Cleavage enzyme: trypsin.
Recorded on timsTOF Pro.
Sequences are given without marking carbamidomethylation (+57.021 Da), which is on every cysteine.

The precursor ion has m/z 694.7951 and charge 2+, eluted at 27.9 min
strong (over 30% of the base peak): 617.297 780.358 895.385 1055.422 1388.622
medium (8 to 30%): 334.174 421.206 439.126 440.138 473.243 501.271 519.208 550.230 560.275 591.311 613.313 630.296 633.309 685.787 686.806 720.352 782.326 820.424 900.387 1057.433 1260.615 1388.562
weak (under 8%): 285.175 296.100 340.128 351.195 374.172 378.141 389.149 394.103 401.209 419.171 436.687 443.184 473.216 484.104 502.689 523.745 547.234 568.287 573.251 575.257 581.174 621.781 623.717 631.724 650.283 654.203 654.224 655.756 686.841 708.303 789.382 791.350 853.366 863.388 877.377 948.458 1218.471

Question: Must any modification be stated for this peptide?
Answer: None.

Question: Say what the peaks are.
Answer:
ion	m/z
y4	473.243
y5 +S	560.275
y6 +G	617.297
y7 +Y	780.358
y8 +D	895.385
y9 +C	1055.422
y10 +Y	1218.471
b3 +GLY	334.174
y8-H2O	877.377
y9-H2O^2	519.208
prec-H2O^2	685.787
internal YCD	439.126

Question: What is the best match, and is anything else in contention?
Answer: GLYCDYGSPSNR
Reliability: secure, 99%